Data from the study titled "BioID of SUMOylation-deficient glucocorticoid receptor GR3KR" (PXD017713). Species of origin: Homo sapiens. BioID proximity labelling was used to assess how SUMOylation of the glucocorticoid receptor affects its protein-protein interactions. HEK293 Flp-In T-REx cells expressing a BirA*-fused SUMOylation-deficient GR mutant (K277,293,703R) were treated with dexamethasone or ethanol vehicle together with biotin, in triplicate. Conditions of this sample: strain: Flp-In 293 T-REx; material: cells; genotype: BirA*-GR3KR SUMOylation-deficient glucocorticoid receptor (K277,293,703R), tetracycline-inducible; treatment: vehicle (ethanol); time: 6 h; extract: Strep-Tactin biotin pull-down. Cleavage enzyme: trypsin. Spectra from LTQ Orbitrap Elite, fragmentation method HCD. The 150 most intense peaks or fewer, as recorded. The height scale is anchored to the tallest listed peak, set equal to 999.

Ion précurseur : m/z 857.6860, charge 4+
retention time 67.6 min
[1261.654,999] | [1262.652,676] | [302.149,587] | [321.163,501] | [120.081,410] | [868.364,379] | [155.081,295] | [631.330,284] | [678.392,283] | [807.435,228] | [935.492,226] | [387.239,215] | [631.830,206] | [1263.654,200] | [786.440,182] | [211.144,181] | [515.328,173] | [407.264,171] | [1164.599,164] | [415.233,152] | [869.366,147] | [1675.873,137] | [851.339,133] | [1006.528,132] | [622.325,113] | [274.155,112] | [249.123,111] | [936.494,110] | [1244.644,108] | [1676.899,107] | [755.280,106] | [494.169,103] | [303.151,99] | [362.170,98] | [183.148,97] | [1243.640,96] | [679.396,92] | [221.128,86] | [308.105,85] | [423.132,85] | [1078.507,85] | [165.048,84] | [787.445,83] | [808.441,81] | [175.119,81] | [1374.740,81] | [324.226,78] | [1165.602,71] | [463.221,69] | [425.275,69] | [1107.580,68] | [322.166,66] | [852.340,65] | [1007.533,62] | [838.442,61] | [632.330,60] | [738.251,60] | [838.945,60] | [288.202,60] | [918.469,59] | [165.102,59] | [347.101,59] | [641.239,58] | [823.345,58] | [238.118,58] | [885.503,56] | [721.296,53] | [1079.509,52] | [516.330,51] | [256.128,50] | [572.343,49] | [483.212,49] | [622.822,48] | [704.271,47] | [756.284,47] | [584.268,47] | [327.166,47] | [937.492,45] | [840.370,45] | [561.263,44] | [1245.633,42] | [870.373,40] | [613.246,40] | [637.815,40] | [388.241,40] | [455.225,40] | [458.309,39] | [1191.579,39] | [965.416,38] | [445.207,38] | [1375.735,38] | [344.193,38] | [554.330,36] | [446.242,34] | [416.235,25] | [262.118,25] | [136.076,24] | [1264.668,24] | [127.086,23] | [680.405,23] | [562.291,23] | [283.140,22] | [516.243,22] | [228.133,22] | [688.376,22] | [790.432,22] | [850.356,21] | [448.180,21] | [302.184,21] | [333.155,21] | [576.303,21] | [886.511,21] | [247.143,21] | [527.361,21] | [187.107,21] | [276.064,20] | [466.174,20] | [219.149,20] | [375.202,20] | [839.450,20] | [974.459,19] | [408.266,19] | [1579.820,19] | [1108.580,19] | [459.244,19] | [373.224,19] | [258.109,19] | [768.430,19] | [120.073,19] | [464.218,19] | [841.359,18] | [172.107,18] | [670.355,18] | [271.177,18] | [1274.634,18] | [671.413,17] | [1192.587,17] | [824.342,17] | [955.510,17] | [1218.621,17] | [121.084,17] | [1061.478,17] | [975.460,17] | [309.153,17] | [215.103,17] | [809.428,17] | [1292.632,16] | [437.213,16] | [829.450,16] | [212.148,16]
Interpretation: FC(+57.02)DAFNIPLITFVDVPGFLPGTAQEYGGIIR (confidence 99%)
Mods: carbamidomethylation on C2
Monoisotopic mass: 3426.7322 Da
Precursor mass error: -5.1 ppm
Matched intensity: 79%
Precursor neutral mass: 3426.715 Da
Order taken from the database: F1-C2, F12-V15, P16-F18, G28-I29
Fragment assignments: y1 +R = 175.119, y2 +I = 288.202, y4 +GI = 458.309, y5 +G = 515.328, y6 +Y = 678.392, y7 +E = 807.435, y8 +Q = 935.492, y9 +A = 1006.528, y10 +T = 1107.580, y11 +G = 1164.599, y12 +P = 1261.654, y12^2+ = 631.330, y13 +L = 1374.740, y16 +PGF = 1675.873, y16^2+ = 838.442, b2 +FC(+57.02) = 308.105, b3 +D = 423.132, b4 +A = 494.169, b5 +F = 641.239, b6 +N = 755.280, b7 +I = 868.364, b8 +P = 965.416, b9 +L = 1078.507, b10 +I = 1191.579, b11 +T = 1292.632, y2-NH3 = 271.177, y8-NH3 = 918.469, y8-H2O^2+ = 459.244, y12-H2O = 1243.640, y12-H2O^2+ = 622.325, b6-NH3 = 738.251, b7-H2O = 850.356, b7-NH3 = 851.339, b9-NH3 = 1061.478, a4 = 466.174, a5 = 613.246, a7 = 840.370, internal-PG-CO = 127.086, internal-PG = 155.081, internal-IP-CO = 183.148, internal-VD-CO = 187.107, internal-IP = 211.144, internal-VD = 215.103, internal-FV-CO = 219.149, internal-TF-CO = 221.128, internal-NI = 228.133, internal-PGT-H2O = 238.118, internal-FV = 247.143, internal-TF = 249.123, internal-PGT = 256.128, internal-QE = 258.109, internal-FN = 262.118, internal-C(+57.02)D = 276.064, internal-PGF = 302.149, internal-IPL = 324.226, internal-PGTA = 327.166, internal-AFN = 333.155, internal-C(+57.02)DA = 347.101, internal-FVD = 362.170, internal-FNI = 375.202, internal-PGFL = 415.233, internal-PLIT = 425.275, internal-AFNI = 446.242, internal-DAFN = 448.180, internal-PGTAQ = 455.225, internal-TFVD = 463.221, internal-PLITF = 572.343, internal-PGTAQE = 584.268, internal-PLITFV = 671.413, imm F = 120.081, imm Y = 136.076, imm F iso1 = 121.084, internal-IP iso1 = 212.148, internal-PGF iso1 = 303.151, internal-PGFL iso1 = 416.235, y5 iso1 = 516.330, y12-H2O^2+ iso1 = 622.822, y12^2+ iso1 = 631.830, y12^2+ iso2 = 632.330, y6 iso1 = 679.396, y6 iso2 = 680.405, b6 iso1 = 756.284, y7 iso1 = 808.441, y16^2+ iso1 = 838.945, y16^2+ iso2 = 839.450, b7-NH3 iso1 = 852.340, b7 iso1 = 869.366, b7 iso2 = 870.373, y8 iso1 = 936.494, y8 iso2 = 937.492, y9 iso1 = 1007.533, b9 iso1 = 1079.509, y10 iso1 = 1108.580, y11 iso1 = 1165.602, b10 iso1 = 1192.587, y12-H2O iso1 = 1244.644, y12 iso1 = 1262.652, y12 iso2 = 1263.654, y12 iso3 = 1264.668, y13 iso1 = 1375.735